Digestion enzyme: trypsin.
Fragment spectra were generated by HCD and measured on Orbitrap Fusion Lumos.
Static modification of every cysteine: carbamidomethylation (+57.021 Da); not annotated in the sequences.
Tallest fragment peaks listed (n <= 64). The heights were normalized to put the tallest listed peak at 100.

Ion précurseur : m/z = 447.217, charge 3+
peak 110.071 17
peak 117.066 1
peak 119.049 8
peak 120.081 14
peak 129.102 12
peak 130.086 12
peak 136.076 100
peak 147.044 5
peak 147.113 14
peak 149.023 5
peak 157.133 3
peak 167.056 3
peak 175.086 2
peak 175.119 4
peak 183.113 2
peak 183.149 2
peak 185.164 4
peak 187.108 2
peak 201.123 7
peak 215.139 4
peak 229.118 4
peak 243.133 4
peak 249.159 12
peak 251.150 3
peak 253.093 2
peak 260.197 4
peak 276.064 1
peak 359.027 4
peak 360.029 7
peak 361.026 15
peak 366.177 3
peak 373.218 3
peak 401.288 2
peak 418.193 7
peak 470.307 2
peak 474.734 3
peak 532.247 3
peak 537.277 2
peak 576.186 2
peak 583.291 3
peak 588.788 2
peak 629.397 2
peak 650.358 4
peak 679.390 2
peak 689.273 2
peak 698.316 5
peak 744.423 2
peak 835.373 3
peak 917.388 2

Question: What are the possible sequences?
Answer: YLDLHDCYLK
ID confidence: high

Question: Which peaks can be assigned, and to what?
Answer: [(110.071, "imm. H"), (129.102, "y1-H2O"), (130.086, "y1-NH3"), (136.076, "imm. Y"), (147.113, "y1"), (201.123, "internal LD-CO"), (229.118, "internal LD"), (249.159, "a2"), (251.150, "internal LH"), (253.093, "internal HD"), (260.197, "y2"), (276.064, "internal DC"), (366.177, "internal DLH"), (418.193, "y6++"), (474.734, "y7++"), (532.247, "y8++"), (576.186, "internal HDCY"), (583.291, "y4"), (588.788, "y9++"), (698.316, "y5"), (835.373, "y6"), (917.388, "b7")]

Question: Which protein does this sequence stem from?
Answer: Splicing factor 3A subunit 3 (SF3A3, Q12874), residues 139 to 148.

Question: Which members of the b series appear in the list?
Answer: b7.

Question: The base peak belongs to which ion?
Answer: The peak at m/z 136.076 is the ion imm. Y, which here means the immonium ion of tyrosine.

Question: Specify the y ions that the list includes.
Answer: y1, y2, y4, y5, y6, y7, y8 and y9.